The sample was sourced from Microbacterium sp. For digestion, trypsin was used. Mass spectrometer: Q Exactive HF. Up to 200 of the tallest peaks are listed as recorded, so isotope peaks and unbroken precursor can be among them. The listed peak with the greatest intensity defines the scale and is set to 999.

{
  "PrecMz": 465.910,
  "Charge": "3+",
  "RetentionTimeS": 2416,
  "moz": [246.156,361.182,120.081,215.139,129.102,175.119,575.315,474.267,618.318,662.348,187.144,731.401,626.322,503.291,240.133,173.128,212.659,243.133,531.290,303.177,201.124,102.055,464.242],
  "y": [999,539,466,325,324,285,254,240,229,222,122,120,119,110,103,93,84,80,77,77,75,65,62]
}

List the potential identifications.
LEKESFSTIDAR
Estimated probability: 0.99

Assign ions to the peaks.
- E immonium, 102.055
- F immonium, 120.081
- y1+, 175.119
- a2+, 215.139
- b2+, 243.133
- y2+, 246.156
- y3+, 361.182
- y4+, 474.267
- y5+, 575.315
- y6+, 662.348
Looks chimeric with: VTLSVEGAR, charge 2, m/z 466.26; its peaks: b2+ 201.124, y3+ 303.177, y5+ 531.290, y6+ 618.318, y7+ 731.401